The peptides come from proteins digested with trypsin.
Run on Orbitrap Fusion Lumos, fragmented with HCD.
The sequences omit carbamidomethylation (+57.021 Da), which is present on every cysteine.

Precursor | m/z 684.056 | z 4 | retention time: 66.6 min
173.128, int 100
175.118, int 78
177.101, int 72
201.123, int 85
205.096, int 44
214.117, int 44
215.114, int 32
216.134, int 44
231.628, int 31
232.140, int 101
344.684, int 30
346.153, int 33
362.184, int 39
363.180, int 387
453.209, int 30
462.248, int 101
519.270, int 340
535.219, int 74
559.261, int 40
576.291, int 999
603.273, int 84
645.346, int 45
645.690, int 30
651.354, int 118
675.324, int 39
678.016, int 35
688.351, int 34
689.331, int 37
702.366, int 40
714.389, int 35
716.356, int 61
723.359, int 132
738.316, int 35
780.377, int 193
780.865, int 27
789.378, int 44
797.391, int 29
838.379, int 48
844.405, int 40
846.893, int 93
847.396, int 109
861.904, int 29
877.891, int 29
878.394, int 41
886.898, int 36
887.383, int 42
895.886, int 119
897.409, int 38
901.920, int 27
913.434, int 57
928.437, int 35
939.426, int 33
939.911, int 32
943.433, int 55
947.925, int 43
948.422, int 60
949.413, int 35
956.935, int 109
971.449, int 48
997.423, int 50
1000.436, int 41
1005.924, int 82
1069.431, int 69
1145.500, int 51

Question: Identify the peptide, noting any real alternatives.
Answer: ASSKNDLQS[Phospho]PTEHISDYGFGGVMGR (98%)

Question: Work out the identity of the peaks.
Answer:
173.128,int IS-CO
175.118,y1
177.101,int GF-CO
201.123,int IS
205.096,int GF
214.117,int GGV
215.114,y2-NH3
216.134,int SK
231.628,y4++
232.140,y2
346.153,y3-NH3
362.184,y7++
363.180,y3
453.209,int HISD
462.248,y4
519.270,y5
559.261,y6-NH3
576.291,y6
603.273,b6
716.356,b7
723.359,y7
738.316,b13++
780.377,y8
789.378,b15-H3PO4++
846.893,b16-H3PO4++
847.396,b16-H3PO4++ M+1
861.904,y16++
895.886,b16++
913.434,b9-H3PO4
956.935,b18-H3PO4++
1005.924,b18++
1145.500,y11

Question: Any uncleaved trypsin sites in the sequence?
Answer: Yes, 1; the enzyme did not cut after K4.

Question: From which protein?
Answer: SLIT-ROBO Rho GTPase-activating protein 3 (Srgap3, Q812A2), residues 829 to 853.

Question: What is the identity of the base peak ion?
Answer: The m/z 576.291 peak is y6, meaning the last 6 residues (GGVMGR), charge 1+.